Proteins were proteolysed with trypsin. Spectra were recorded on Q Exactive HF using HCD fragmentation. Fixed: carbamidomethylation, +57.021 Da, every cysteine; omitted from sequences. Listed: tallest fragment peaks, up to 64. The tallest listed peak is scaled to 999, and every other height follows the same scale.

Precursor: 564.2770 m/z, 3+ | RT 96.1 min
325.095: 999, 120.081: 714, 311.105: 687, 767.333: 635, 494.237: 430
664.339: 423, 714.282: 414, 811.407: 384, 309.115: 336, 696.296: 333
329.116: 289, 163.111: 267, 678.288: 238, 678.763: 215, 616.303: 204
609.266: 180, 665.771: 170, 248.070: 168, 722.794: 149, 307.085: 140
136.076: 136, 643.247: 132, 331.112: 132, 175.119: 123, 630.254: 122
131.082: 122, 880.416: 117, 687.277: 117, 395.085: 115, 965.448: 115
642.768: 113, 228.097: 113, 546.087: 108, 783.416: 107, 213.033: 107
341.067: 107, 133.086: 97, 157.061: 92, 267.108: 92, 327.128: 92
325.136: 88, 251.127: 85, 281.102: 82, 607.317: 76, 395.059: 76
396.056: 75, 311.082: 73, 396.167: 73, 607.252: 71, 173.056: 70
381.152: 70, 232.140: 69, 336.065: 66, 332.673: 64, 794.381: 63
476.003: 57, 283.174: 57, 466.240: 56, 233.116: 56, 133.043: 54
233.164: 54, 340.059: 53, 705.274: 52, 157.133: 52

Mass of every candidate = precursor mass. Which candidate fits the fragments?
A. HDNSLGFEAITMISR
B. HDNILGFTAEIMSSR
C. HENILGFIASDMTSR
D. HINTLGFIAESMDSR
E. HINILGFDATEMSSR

Candidate C. Matched b and y fragment ions: 2 for A, 1 for B, 12 for C, 3 for D and 2 for E.

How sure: 0.99
What each peak is:
m/z 120.081: imm(F)
m/z 175.119: y1
m/z 267.108: b2
m/z 332.673: b6(2+)
m/z 381.152: b3
m/z 466.240: a4
m/z 494.237: b4
m/z 607.317: b5
m/z 609.266: y5
m/z 664.339: b6
m/z 678.288: y6-18
m/z 696.296: y6
m/z 767.333: y7
m/z 783.416: a7
m/z 794.381: b7-17
m/z 811.407: b7
m/z 880.416: y8